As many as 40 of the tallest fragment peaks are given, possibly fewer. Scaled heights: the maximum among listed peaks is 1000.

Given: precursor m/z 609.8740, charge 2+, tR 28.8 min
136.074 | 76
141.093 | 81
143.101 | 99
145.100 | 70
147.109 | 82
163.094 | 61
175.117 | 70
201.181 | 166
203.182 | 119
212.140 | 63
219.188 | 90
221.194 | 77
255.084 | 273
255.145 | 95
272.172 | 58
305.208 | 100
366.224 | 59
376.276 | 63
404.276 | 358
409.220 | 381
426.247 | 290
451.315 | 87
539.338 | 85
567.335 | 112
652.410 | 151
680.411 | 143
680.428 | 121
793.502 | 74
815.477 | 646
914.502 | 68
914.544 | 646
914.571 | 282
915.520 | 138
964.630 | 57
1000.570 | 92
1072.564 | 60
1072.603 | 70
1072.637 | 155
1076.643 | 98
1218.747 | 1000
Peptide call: [iTRAQ8plex]-VYLIPGPR
Confidence: almost certain
Other possibilities: none
Modified residues: an iTRAQ 8-plex tag on the N-terminus | Precursor error: -8.6 ppm | Intensity explained: 52% | Protein: Uncharacterized protein (TEU_10850, A0A097QWD7) | Position in protein: 96-103 | Taxon: Thermococcus eurythermalis
Ions assigned: parent (1218.747) | y7 (815.477) | y4-NH3 (409.220) | b1 (404.276) | y4 (426.247) | y6 (652.410) | b3 (680.428) | b2 (567.335) | y2-NH3 (255.145) | y5 (539.338) | immonium Y (136.074) | b4 (793.502) | y1 (175.117) | y2 (272.172)

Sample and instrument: In terms of species, the sample is from Thermococcus eurythermalis. Conditions of this sample: strain: A501; material: cells; medium: Thermococcales rich medium; genome: CP008887-CP008888. Digestion: trypsin. The mass spectrometer was TripleTOF 5600.